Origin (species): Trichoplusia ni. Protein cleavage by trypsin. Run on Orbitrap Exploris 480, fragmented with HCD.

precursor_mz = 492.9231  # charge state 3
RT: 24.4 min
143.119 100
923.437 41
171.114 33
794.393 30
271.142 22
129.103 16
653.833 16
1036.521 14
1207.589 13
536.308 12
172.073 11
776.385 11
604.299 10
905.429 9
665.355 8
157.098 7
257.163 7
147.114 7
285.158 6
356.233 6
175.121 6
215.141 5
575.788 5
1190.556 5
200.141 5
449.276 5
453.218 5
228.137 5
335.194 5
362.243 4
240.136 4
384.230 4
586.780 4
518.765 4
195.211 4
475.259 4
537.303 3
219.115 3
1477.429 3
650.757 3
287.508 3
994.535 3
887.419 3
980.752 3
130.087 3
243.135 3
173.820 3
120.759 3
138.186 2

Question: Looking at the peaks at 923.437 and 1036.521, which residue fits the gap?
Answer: The gap amounts to 113.084; the matching residue is leucine or isoleucine (L/I) at residue mass 113.084.

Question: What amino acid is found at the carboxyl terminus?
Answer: K = lysine.

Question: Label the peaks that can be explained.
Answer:
ion	m/z
y(1)	147.11
y(3)	362.24
y(4)	449.28
y(5)	536.31
y(6)	665.36
y(7)	794.39
y(8)	923.44
y(9)	1036.52
y(9)^2	518.77
y(10)^2	575.79
y(11)	1207.59
y(11)^2	604.30
y(12)^2	653.83
b(2)	171.11
y(1)-18	129.10
y(1)-17	130.09
y(7)-18	776.39
y(8)-18	905.43
y(8)-18^2	453.22
y(11)-17	1190.56
b(6)-17	537.30
a(2)	143.12
internal VG	157.10
internal GN	172.07
internal NL-28	200.14
internal LE-28	215.14
internal NL	228.14
internal LE	243.14
internal VGN	271.14
internal GNL	285.16
internal VGNL	384.23

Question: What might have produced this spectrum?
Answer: AVVGNLEEESSSKK (confidence 99%)

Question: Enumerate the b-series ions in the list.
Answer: b2.

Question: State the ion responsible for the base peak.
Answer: The peak at m/z 143.119 comes from a(2), that is, the first 2 residues (AV), charge 1+, minus CO.

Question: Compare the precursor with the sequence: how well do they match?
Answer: We calculate m/z 492.9229, so the error is +0.5 ppm.

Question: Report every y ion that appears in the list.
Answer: y1, y3, y4, y5, y6, y7, y8, y9, y10, y11 and y12.